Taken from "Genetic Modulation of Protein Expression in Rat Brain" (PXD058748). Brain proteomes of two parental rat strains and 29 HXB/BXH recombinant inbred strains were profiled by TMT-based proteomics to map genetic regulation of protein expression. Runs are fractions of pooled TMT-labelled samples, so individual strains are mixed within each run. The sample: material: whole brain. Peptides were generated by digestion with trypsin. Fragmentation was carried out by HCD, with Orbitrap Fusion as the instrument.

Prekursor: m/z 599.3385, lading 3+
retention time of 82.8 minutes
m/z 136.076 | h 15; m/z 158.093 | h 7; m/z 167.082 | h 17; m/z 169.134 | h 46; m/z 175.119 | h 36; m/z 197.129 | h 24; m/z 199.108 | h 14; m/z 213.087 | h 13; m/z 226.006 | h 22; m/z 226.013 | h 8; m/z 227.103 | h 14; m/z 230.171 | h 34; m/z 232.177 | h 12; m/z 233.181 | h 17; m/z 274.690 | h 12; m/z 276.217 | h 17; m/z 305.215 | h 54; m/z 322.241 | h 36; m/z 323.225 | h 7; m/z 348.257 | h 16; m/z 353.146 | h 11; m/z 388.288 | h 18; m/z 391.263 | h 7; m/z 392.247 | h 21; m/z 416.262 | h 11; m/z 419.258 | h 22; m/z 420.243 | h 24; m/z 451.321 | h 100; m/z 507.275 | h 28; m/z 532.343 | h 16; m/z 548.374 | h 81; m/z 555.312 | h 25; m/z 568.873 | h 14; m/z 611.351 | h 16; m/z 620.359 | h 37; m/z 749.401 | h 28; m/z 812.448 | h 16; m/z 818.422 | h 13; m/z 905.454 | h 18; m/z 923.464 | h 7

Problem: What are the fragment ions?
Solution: y1 at 451.321 | y2 at 548.374 | y2^2 at 274.690 | b1 at 420.243 | b2 at 507.275 | b3 at 620.359 | b4 at 749.401 | b6 at 923.464 | b5-H2O at 818.422 | b6-H2O at 905.454 | a1 at 392.247 | intact tag at 305.215

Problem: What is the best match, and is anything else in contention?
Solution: (tmtpro)-DSLESSPVEPK(tmtpro) - 99%

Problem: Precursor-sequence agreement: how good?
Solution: By calculation the m/z is 599.3360, which means an error of +4.2 ppm.

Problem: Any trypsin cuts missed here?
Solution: There are none.